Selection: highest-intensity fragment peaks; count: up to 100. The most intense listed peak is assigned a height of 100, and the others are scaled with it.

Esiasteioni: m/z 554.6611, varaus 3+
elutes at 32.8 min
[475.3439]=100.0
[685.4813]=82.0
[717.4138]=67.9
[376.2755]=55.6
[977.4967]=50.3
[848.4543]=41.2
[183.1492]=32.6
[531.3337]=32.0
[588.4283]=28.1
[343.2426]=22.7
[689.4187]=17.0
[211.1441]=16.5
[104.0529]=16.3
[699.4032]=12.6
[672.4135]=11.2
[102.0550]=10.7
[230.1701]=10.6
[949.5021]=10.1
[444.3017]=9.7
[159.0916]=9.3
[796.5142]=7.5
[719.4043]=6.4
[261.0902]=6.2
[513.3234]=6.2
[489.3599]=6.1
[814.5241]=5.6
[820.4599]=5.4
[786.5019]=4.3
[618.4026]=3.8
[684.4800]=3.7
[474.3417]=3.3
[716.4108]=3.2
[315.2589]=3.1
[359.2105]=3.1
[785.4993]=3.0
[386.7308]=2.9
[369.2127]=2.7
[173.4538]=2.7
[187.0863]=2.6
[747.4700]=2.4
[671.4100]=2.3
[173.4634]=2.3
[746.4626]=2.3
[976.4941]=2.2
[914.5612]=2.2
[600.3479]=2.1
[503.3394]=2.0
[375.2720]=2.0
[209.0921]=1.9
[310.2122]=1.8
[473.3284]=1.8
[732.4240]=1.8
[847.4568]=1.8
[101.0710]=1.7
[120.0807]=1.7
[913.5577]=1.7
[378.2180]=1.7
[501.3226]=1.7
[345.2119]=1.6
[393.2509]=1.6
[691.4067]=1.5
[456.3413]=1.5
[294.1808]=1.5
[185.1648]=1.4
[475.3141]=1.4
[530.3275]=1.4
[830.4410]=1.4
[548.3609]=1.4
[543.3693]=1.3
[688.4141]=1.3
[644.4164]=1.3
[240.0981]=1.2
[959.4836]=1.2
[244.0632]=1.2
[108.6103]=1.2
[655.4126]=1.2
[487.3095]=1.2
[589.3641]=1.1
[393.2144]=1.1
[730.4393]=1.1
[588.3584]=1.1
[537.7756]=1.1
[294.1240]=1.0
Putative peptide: (tmt)-ITSWMEPIVK(tmt)
ID confidence: confident, 99%
Modified residues: a TMT 6/10/11-plex tag on the N-terminus and a TMT 6/10/11-plex tag on K10
Elemental formula: C72[13C]8H130N14[15N]2O19S
Error: -0.8 ppm
Explained intensity: 84%
Bonds covered: 8 of 9
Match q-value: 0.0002
From protein: Phosphatidylethanolamine-binding protein 4 (PEBP4, Q96S96)
Order not fixed by the main ion series: I1-T2
Marked peaks: 376.2755 -> y1 | 475.3439 -> y2 | 588.4283 -> y3 | 685.4813 -> y4 | 343.2426 -> y4++ | 814.5241 -> y5 | 444.3017 -> b2 | 531.3337 -> b3 | 717.4138 -> b4 | 848.4543 -> b5 | 977.4967 -> b6 | 796.5142 -> y5-H2O | 513.3234 -> b3-H2O | 699.4032 -> b4-H2O | 830.4410 -> b5-H2O | 959.4836 -> b6-H2O | 315.2589 -> a1 | 503.3394 -> a3 | 689.4187 -> a4 | 820.4599 -> a5 | 949.5021 -> a6 | 183.1492 -> int(PI-CO) | 211.1441 -> int(PI) | 261.0902 -> int(ME) | 310.2122 -> int(PIV) | 102.0550 -> imm E | 104.0529 -> imm M | 159.0916 -> imm W | 230.1701 -> whole tag

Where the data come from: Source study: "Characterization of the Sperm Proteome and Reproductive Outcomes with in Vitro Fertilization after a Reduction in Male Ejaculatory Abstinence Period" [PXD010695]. Origin (species): Homo sapiens. The sample: material: sperm from semen; clinical group: normal. For digestion, trypsin was used. Run on Orbitrap Fusion, fragmented with HCD.